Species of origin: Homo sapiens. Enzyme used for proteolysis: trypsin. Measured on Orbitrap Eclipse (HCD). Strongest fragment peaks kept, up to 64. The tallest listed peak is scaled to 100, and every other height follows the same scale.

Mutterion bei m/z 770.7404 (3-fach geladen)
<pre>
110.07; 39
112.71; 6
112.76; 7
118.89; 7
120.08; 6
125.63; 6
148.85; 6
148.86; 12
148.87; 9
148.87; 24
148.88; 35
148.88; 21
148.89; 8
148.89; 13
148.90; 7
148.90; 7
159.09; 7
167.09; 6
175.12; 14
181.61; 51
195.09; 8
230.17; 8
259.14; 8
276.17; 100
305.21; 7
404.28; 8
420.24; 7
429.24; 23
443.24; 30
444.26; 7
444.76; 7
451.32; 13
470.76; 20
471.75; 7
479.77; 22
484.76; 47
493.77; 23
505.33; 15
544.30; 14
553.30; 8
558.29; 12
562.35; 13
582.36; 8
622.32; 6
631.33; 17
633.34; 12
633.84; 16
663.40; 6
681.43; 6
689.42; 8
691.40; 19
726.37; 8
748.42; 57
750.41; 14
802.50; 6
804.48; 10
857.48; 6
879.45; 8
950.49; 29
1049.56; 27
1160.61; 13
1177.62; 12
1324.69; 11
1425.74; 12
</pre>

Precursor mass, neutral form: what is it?
2309.199 Da, the result of (m/z minus 1.00728) times 3.

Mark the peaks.
175.12 -> y1, 276.17 -> y2, 750.41 -> y6, 879.45 -> y7, 950.49 -> y8, 1049.56 -> y9, 1177.62 -> y10, 1324.69 -> y11, 1425.74 -> y12, 562.35 -> b3, 691.40 -> b4, 748.42 -> b5, 443.24 -> b6++, 493.77 -> b7++, 631.33 -> b9++, 259.14 -> y2-NH3, 484.76 -> b7-H2O++, 558.29 -> b8-H2O++, 622.32 -> b9-H2O++, 663.40 -> a4, 167.09 -> GH-CO internal, 195.09 -> GH internal, 110.07 -> imm H, 120.08 -> imm F, 305.21 -> cleaved tag

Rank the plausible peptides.
(+304.21)-GLSEGHTFQVAEFIVDTR
P(correct): 99%

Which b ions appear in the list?
b3, b4, b5, b6, b7 and b9.

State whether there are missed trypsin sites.
Count: 0.